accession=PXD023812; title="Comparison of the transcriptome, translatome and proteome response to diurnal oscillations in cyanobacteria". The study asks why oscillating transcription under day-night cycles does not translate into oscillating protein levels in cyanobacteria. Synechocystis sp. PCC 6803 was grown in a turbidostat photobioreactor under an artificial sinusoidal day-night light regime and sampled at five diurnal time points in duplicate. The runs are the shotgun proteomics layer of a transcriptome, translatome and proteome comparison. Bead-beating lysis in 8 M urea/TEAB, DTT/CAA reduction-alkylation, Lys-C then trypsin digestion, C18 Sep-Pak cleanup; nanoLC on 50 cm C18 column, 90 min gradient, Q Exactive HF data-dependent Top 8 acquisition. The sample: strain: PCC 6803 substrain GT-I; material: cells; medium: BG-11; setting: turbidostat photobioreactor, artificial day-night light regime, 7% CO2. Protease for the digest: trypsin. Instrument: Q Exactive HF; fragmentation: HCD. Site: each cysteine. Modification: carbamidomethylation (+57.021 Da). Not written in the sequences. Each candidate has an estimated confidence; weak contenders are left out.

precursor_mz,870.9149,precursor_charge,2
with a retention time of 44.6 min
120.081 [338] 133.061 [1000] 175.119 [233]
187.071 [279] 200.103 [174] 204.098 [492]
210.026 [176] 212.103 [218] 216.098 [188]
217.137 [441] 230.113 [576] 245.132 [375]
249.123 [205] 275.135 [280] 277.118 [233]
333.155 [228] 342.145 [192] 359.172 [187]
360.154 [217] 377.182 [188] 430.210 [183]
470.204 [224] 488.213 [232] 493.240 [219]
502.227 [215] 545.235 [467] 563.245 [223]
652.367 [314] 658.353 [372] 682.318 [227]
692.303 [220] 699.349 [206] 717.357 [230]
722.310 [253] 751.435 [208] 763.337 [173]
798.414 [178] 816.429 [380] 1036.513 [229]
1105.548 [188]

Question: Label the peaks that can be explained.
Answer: 133.061 y1 +N; 204.098 y2 +A; 275.135 y3 +A; 245.132 b2 +ML; 430.210 b4 +GQ; 717.357 b7 +SSL; 816.429 b8 +V; 1036.513 b10 +GY; 187.071 y2-NH3; 699.349 b7-H2O; 798.414 b8-H2O; 217.137 a2; 360.154 GQSS internal

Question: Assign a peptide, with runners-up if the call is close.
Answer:
1) MLGQSSLVGYSNTQAAN	firm

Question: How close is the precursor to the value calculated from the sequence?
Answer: Error in ppm: +0.2 (calculated m/z 870.9147).

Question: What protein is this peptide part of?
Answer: Phycobilisome 8.9 kDa linker polypeptide, phycocyanin-associated, rod (cpcD, P73202), residues 1 to 17.

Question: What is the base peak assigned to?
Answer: The m/z 133.061 peak is y1, meaning the last residue (N), charge 1+.

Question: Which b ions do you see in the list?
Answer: b2, b4, b7, b8 and b10.